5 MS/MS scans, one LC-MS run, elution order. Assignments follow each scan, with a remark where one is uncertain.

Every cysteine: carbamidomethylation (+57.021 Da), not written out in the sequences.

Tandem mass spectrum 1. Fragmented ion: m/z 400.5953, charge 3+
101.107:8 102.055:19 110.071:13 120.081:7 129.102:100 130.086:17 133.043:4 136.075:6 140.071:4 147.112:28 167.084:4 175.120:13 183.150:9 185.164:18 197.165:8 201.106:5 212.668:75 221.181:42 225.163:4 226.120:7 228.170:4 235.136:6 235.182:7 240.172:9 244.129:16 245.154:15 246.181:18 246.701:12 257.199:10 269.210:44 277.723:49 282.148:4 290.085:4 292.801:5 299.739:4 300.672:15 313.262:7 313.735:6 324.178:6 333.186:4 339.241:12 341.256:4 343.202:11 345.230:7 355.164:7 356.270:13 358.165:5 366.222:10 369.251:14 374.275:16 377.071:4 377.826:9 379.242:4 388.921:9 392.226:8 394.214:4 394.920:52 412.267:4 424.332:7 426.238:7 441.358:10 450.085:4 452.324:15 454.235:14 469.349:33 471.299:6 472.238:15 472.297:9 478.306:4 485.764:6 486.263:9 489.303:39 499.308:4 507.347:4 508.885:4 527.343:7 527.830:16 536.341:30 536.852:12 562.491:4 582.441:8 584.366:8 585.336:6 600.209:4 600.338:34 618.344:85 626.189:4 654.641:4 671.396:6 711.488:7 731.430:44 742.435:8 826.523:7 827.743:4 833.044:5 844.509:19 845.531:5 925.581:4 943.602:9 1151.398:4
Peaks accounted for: 147.112 (y1 +K), 246.181 (y2 +V), 374.275 (y3 +K), 489.303 (y4 +D), 245.154 (y4^2), 618.344 (y5 +E), 731.430 (y6 +L), 366.222 (y6^2), 844.509 (y7 +I), 472.297 (y8^2 +V), 536.341 (y9^2 +K), 257.199 (b2 +KK), 129.102 (b2^2), 356.270 (b3 +V), 469.349 (b4 +I), 235.182 (b4^2), 582.441 (b5 +L), 711.488 (b6 +E), 527.343 (b9^2 +DKV), 130.086 (y1-NH3), 228.170 (y2-H2O), 471.299 (y4-H2O), 600.338 (y5-H2O), 300.672 (y5-H2O^2), 925.581 (y8-H2O), 527.830 (y9-NH3^2), 240.172 (b2-NH3), 339.241 (b3-NH3), 452.324 (b4-NH3), 101.107 (a1), 441.358 (a4), 394.920 (precursor-NH3^3), 244.129 (int(DK)), 341.256 (int(KVI)), 472.238 (int(EDKV)), 102.055 (Imm-E)
Best match: KKVILEDKVK
Confidence: 0.99
Protein: Thyroglobulin (TG, P01266)
Location: 1953-1962
Neutral mass: 1198.764 Da

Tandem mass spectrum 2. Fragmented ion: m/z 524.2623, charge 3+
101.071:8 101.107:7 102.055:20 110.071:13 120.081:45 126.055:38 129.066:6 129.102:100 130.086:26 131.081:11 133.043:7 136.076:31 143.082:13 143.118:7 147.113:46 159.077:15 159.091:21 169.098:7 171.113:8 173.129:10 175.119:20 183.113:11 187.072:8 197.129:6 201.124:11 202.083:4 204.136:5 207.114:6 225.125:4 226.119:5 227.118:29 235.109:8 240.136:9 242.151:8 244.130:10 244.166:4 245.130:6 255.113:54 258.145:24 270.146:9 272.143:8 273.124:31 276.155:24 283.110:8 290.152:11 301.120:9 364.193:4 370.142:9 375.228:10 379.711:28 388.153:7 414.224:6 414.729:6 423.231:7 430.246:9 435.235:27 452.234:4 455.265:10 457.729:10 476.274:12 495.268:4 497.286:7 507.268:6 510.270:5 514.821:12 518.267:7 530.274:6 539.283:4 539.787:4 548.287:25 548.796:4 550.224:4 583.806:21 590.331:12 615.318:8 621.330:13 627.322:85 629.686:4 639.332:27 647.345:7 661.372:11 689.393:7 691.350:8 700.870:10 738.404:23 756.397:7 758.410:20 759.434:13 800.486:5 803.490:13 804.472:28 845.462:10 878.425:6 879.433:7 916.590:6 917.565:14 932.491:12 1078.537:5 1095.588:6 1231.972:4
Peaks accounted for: 147.113 (y1 +K), 276.155 (y2 +E), 375.228 (y3 +V), 476.274 (y4 +T), 639.332 (y5 +Y), 738.404 (y6 +V), 548.287 (y9^2 +NDK), 583.806 (y10^2 +A), 627.322 (y11^2 +S), 129.102 (y1-H2O), 130.086 (y1-NH3), 258.145 (y2-H2O), 621.330 (y5-H2O), 1078.537 (y9-NH3), 539.283 (y9-H2O^2), 301.120 (b2-NH3), 388.153 (b3-NH3), 457.729 (b8-H2O^2), 143.082 (a1), 290.152 (a2), 518.267 (precursor-H2O^3), 101.071 (Imm-Q), 101.107 (Imm-K), 102.055 (Imm-E), 120.081 (Imm-F), 136.076 (Imm-Y), 539.787 (y9-H2O^2 iso1)
Best match: [Acetyl]-QFSANDKVYTVEK
Confidence: 0.99
Protein: Phosphoglucomutase-1 (PGM1, P36871)
Location: 458-470
Neutral mass: 1569.765 Da

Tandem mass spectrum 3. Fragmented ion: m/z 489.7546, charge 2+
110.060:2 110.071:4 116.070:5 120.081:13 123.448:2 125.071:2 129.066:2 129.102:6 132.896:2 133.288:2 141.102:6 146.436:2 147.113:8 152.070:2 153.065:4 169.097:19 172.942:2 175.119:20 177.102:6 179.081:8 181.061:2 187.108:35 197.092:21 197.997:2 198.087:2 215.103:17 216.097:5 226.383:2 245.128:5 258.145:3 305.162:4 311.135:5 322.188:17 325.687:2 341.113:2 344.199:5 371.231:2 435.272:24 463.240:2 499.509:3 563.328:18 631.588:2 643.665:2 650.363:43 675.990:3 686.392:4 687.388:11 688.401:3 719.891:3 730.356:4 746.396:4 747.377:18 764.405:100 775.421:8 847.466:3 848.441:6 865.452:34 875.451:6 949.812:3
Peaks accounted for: 175.119 (y1 +R), 322.188 (y2 +F), 435.272 (y3 +L), 563.328 (y4 +Q), 650.363 (y5 +S), 325.687 (y5^2), 764.405 (y6 +N), 865.452 (y7 +T), 215.103 (b2 +[Acetyl]-AT), 305.162 (y2-NH3), 746.396 (y6-H2O), 747.377 (y6-NH3), 197.092 (b2-H2O), 311.135 (b3-H2O), 187.108 (a2), 198.087 (int(TN-H2O)), 216.097 (int(TN)), 120.081 (Imm-F)
Best match: [Acetyl]-ATNSQLFR
Confidence: 0.99
Protein: Thyroglobulin (TG, P01266)
Location: 2401-2408
Neutral mass: 977.495 Da

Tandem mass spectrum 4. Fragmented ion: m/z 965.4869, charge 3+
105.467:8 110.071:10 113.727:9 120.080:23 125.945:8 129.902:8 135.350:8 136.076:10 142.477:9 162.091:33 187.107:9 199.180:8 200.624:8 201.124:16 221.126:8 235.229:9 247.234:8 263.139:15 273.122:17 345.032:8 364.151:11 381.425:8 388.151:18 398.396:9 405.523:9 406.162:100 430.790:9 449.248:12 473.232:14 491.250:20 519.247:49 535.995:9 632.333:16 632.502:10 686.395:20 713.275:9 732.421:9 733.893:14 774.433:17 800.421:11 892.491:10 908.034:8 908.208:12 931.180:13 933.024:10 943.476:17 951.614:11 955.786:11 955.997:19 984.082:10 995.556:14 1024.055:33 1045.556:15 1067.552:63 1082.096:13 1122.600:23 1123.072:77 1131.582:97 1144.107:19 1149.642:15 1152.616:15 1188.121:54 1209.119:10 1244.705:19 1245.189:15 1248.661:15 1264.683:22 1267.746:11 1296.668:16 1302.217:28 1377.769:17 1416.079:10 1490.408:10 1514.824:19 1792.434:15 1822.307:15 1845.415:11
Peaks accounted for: 686.395 (y6), 1149.642 (y10), 1264.683 (y11 +D), 1377.769 (y12 +L), 1514.824 (y13 +H), 1024.055 (y18^2), 1067.552 (y19^2 +S), 1131.582 (y20^2 +Q), 1188.121 (y21^2 +I), 1045.556 (y9-NH3), 943.476 (y16-NH3^2), 1122.600 (y20-H2O^2), 1123.072 (y20-NH3^2), 273.122 (int(QSG)), 110.071 (Imm-H), 120.080 (Imm-F)
Best match: [Carbamyl]-FTDLIQSGSFQLHLDSKTFPAETIR
Confidence: 0.90
Protein: Thyroglobulin (TG, P01266)
Location: 1399-1423
Neutral mass: 2893.439 Da

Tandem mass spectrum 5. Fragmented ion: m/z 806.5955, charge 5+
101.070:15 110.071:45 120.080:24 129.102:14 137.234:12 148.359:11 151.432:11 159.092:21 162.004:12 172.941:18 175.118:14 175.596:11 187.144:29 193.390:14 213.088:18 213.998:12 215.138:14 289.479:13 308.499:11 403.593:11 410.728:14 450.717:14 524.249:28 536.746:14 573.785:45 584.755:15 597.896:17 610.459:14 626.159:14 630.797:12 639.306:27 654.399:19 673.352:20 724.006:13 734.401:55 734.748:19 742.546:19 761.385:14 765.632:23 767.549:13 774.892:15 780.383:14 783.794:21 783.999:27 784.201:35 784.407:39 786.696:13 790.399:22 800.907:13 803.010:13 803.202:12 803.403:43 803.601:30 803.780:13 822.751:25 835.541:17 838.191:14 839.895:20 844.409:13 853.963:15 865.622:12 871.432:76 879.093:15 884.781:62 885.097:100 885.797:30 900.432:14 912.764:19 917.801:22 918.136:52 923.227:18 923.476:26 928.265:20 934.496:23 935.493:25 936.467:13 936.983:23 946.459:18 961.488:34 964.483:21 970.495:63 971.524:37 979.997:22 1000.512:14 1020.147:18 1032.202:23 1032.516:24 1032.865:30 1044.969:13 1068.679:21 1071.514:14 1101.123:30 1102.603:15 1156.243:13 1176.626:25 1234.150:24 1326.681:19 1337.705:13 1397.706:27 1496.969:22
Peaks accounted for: 175.118 (y1 +R), 524.249 (y4 +FSD), 784.407 (y6 +FL), 871.432 (y7 +S), 970.495 (y8 +V), 673.352 (y17^3), 822.751 (y20^3 +DFW), 1326.681 (y21^2 +W), 884.781 (y21^3), 917.801 (y22^3 +V), 961.488 (y23^3 +M), 934.496 (b8), 573.785 (b10^2 +PD), 639.306 (b11^2 +M), 1020.147 (b25^3), 1000.512 (y17-H2O^2), 630.797 (b11-NH3^2), 803.010 (precursor-NH3^5), 101.070 (Imm-Q), 110.071 (Imm-H), 120.080 (Imm-F), 159.092 (Imm-W), 918.136 (y22^3 iso1), 935.493 (b8 iso1)
Best match: NPQTHLKDPDMVWDFWSLRPESLHQVSFLFSDR with an M+1 precursor
Confidence: 0.70
Could also be: N[Deamidated]PQTHLKDPDMVWDFWSLRPESLHQVSFLFSDR, 0.10; NPQTHLKDPDMVWDFWSLRPESLHQ[Deamidated]VSFLFSDR, 0.05
Protein: Catalase (CAT, P04040)
Location: 171-203
Neutral mass: 4027.941 Da (M+1 peak)

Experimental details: The sample material stems from Homo sapiens. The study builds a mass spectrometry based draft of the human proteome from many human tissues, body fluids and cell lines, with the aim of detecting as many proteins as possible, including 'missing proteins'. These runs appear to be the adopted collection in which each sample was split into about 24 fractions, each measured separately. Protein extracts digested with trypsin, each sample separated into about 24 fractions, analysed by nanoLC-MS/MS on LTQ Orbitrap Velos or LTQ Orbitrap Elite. Protein digestion was performed with trypsin. Spectra were acquired by HCD fragmentation.